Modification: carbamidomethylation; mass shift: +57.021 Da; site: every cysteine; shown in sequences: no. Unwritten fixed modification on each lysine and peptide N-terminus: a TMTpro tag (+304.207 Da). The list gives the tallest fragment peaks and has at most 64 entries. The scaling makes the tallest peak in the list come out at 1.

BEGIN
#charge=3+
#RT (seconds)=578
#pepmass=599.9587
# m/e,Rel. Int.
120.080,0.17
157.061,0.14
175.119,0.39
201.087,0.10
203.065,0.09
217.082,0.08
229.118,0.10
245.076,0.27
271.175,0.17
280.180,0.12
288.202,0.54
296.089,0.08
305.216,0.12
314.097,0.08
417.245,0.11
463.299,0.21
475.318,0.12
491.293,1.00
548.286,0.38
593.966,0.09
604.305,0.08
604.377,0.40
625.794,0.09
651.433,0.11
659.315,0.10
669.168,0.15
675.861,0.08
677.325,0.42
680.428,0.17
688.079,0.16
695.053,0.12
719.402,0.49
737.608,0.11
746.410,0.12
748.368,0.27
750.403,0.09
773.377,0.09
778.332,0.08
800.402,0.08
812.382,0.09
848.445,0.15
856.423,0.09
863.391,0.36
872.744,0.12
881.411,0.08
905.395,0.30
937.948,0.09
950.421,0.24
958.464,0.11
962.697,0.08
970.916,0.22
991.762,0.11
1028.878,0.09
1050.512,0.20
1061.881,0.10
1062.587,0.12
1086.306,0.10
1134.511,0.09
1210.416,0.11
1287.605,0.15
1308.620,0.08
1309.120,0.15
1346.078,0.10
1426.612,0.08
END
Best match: WLDESDAEMELR - 99%
Mods: only the fixed ones | Elemental formula: C71[13C]7H121N17[15N]2O27S | Mass error: -1.8 ppm | Matched intensity: 56% | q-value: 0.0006 | Source protein: Very-long-chain (3R)-3-hydroxyacyl-CoA dehydratase 3 (HACD3, Q9P035) | Position in protein: 110-121 | Precursor neutral mass: 1796.854 Da
Marked peaks:
* 175.12 = y1
* 201.09 = internal AE
* 203.07 = internal SD
* 217.08 = internal ES
* 229.12 = internal LD
* 245.08 = internal DE
* 271.18 = y2-NH3
* 288.20 = y2
* 305.22 = whole tag
* 417.25 = y3
* 463.30 = a1
* 491.29 = b1
* 548.29 = y4
* 604.38 = b2
* 659.32 = y5-H2O
* 677.33 = y5
* 719.40 = b3
* 748.37 = y6
* 848.45 = b4
* 863.39 = y7
* 950.42 = y8
* 1050.51 = b6

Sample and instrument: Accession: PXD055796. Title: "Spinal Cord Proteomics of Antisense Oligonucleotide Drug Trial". Species sampled: Homo sapiens. Sample conditions: run type: fraction series; material: spinal cord tissue; extract: high-pH reversed-phase peptide fraction; fraction: 43. Peptides were produced with trypsin as the protease. MS/MS on Orbitrap Astral, fragmentation by HCD.